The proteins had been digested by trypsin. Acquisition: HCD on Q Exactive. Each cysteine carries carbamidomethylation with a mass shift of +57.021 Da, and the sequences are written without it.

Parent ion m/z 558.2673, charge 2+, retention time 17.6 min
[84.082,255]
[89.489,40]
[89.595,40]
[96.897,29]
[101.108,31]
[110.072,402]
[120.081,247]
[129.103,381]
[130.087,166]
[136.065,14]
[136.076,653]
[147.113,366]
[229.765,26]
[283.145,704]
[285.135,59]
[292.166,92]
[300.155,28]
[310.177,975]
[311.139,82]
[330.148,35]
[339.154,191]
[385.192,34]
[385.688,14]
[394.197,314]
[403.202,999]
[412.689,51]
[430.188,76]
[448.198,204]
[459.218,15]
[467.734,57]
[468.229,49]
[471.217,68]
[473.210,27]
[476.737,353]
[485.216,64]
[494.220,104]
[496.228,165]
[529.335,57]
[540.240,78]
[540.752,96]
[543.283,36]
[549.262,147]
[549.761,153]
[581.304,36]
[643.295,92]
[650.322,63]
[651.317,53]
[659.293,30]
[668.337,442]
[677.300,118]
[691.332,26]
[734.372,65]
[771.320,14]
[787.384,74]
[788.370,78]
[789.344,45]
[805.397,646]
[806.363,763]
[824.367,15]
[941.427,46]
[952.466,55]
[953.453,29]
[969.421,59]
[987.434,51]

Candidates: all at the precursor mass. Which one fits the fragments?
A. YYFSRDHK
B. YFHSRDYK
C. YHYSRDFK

B (YFHSRDYK).

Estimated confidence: 99%
Fragment annotation: 84.082 imm. K-NH3, 101.108 imm. K, 110.072 imm. H, 120.081 imm. F, 129.103 y1-H2O, 130.087 y1-NH3, 136.076 imm. Y, 147.113 y1, 283.145 a2, 285.135 FH internal, 292.166 y2-H2O, 310.177 y2, 311.139 b2, 394.197 y6-H2O(2+), 403.202 y6(2+), 430.188 b3-H2O, 448.198 b3, 467.734 y7-H2O(2+), 476.737 y7(2+), 485.216 b7(2+), 496.228 HSRD internal, 549.262 precursor-H2O(2+), 549.761 precursor-H2O(2+) iso1, 581.304 y4, 650.322 y5-H2O, 651.317 y5-NH3, 668.337 y5, 691.332 b5, 787.384 y6-H2O, 788.370 y6-NH3, 805.397 y6, 806.363 b6, 941.427 a7, 952.466 y7, 969.421 b7